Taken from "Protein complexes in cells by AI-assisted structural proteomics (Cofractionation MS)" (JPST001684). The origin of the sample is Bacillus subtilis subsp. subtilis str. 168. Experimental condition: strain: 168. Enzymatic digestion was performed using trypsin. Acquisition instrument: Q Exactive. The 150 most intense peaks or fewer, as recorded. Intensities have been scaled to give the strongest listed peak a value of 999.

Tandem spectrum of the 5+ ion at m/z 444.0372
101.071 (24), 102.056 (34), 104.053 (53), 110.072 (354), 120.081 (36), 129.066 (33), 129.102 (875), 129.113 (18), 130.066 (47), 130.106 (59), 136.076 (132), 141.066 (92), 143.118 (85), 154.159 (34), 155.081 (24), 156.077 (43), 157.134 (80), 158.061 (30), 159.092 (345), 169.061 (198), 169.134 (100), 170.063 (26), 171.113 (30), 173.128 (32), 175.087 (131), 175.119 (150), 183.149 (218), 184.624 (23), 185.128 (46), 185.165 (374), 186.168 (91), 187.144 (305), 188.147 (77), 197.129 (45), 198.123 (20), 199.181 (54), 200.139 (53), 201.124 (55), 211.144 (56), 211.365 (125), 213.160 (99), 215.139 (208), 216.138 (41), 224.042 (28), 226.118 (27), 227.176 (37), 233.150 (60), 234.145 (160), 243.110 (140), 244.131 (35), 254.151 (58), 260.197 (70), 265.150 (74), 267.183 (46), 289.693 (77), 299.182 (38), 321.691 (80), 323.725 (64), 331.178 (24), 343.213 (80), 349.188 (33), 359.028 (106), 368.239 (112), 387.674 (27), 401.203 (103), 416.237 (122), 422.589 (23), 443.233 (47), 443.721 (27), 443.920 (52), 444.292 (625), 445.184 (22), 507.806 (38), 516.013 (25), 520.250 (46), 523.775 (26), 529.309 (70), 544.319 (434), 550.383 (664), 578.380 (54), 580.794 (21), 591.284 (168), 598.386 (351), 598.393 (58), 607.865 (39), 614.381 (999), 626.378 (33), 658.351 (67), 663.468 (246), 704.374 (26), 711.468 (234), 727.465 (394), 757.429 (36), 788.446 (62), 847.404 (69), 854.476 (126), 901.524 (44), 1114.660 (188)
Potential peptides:
  KIHINM[Oxidation]HGSSGALPVEKPER (confidence 90%)
Formula: C95H158N30O29S
Theoretical neutral mass: 2215.1532 Da
Intensity explained: 8%
Bond coverage: 5 of 19
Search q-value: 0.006
Protein: Sucrose-6-phosphate hydrolase (sacA, P07819)
Position in protein: 351-370
Species: Bacillus subtilis
Observed mass: 2215.150 Da
Order not shown by the fragments: K1-L13, K17-E19
Explained peaks: 110.072 imm(H); 175.119 y(1); 854.476 y(7); 529.309 y(4); 658.351 y(5); 104.053 imm(M); 757.429 y(6); 102.056 imm(E); 580.794 b(11)-H2O++; 129.113 imm(R)